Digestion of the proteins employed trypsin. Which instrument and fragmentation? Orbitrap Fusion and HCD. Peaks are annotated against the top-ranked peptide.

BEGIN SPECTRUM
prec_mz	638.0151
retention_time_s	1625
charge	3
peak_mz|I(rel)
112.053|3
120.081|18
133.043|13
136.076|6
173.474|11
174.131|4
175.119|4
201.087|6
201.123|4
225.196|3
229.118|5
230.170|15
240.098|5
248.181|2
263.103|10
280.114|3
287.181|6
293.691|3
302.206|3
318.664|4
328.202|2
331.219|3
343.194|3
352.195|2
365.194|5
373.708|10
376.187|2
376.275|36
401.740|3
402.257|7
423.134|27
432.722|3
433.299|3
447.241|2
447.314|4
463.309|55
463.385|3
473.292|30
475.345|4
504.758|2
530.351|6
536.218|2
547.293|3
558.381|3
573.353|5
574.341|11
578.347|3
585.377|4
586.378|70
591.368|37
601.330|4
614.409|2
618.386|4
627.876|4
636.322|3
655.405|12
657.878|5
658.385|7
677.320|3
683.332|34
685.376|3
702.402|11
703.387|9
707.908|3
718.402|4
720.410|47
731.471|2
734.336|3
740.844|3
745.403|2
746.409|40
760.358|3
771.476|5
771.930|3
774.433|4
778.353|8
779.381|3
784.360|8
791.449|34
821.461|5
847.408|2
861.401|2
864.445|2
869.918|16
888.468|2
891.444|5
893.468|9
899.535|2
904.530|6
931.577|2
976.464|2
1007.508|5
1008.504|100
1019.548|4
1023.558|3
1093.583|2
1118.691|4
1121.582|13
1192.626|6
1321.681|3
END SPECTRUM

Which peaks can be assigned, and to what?
376.275 [y1 +K(+229.16)] | 463.309 [y2 +S] | 591.368 [y3 +Q] | 720.410 [y4 +E] | 791.449 [y5 +A] | 904.530 [y6 +L] | 331.219 [b1 +(+229.16)-T] | 402.257 [b2 +A] | 473.292 [b3 +A] | 586.378 [b4 +I] | 746.409 [b5 +C(+57.02)] | 1008.504 [b7 +FD] | 1121.582 [b8 +L] | 1192.626 [b9 +A] | 573.353 [y3-H2O] | 574.341 [y3-NH3] | 287.181 [y3-H2O++] | 702.402 [y4-H2O] | 703.387 [y4-NH3] | 352.195 [y4-NH3++] | 558.381 [a4] | 201.087 [int(AE)] | 201.123 [int(DL-CO)] | 229.118 [int(DL)] | 263.103 [int(FD)] | 376.187 [int(FDL)] | 423.134 [int(C(+57.02)FD)] | 536.218 [int(IC(+57.02)FD)] | 120.081 [Imm-F] | 133.043 [Imm-C(cam)] | 230.170 [whole tag]

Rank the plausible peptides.
  (+229.16)-TAAIC(+57.02)FDLAEQSK(+229.16) (confidence 0.99)

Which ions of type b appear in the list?
b1, b2, b3, b4, b5, b7, b8 and b9.